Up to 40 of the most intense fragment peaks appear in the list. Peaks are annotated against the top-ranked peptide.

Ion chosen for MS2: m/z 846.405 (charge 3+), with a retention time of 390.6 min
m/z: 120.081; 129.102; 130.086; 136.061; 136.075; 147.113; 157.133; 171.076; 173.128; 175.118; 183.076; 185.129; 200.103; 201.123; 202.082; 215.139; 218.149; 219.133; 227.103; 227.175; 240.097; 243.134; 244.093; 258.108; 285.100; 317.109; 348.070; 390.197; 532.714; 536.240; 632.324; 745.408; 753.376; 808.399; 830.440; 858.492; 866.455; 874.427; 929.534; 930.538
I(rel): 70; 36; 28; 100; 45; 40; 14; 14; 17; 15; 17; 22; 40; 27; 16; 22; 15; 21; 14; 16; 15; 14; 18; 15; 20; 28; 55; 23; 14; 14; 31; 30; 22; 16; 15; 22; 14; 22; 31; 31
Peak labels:
136.075,immonium Y
147.113,y1
129.102,y1-H2O
130.086,y1-NH3
753.376,y6
866.455,y7
Likeliest peptide: GLHMWSQETSIASNELSNEYIK
P(correct): 60%
Precursor neutral mass: 2536.193 Da

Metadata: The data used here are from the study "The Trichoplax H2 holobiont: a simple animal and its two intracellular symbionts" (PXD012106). The sample originates from Trichoplax sp. H2. Recorded for this sample: material: whole animals. The enzyme used for digestion was trypsin. Instrument used: Q Exactive. Fragmentation used: HCD.